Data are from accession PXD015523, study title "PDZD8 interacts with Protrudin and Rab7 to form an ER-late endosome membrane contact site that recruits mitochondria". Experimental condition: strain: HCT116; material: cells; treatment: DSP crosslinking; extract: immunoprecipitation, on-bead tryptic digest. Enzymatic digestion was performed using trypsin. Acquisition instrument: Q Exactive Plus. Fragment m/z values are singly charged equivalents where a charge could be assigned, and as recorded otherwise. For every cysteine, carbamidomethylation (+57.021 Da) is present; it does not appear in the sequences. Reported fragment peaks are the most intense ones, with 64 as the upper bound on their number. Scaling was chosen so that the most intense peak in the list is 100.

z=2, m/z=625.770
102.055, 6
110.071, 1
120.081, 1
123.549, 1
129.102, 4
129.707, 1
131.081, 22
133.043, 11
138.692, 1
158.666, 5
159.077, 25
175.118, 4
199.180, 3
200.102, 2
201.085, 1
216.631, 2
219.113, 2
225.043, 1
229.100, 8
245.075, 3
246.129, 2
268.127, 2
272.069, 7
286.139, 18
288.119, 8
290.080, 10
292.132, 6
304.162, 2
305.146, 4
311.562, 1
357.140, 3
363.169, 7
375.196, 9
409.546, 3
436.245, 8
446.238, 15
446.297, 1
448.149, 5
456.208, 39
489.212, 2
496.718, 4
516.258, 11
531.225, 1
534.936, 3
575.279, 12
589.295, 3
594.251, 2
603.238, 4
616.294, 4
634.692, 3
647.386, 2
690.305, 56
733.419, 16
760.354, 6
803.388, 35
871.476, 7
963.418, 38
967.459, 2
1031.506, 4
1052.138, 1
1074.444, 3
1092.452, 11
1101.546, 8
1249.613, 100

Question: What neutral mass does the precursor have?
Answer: That works out to 1249.525 Da: (m/z − 1.00728) × 2.

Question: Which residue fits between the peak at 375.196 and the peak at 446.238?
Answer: The gap comes to 71.042. The residue that fits is alanine (A), residue mass 71.037.

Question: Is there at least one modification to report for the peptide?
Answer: No, none to report.

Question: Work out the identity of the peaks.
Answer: 102.055: imm(E), 131.081: a2, 133.043: imm(C(cam)), 159.077: b2, 175.118: y1, 201.085: int(AE), 245.075: int(DE), 272.069: int(EC-H2O), 288.119: b3, 290.080: int(EC), 304.162: y2, 375.196: y3, 446.238: y4, 448.149: b4, 575.279: y5, 690.305: y6, 803.388: y7, 963.418: y8, 1074.444: y9-H2O, 1092.452: y9

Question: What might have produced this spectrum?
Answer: SAECIDEAAER, near certain, 99%

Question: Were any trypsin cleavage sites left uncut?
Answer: None were missed.